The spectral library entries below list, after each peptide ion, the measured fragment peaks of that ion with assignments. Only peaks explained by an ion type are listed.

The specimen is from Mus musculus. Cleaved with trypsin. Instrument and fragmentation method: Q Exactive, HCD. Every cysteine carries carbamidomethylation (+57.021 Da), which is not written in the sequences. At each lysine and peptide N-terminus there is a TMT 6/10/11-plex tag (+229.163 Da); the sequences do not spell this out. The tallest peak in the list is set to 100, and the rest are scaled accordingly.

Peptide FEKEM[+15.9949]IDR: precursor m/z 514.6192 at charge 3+
102.06[3] imm E
112.09[10] imm R-NH3
120.08[5] imm F
157.11[3] y1-H2O
158.09[12] y1-NH3
175.12[100] y1
230.17[42] whole tag
273.12[6] y2-NH3
290.15[3] y2
349.24[7] a1
377.24[6] b1
403.23[3] y3
432.27[11] b3(2+)
478.29[4] a2
486.27[10] y4-CH4SO
493.29[81] p-CH4SO(3+)
496.80[31] b4(2+)
506.28[10] b2
Chance of being right: 99%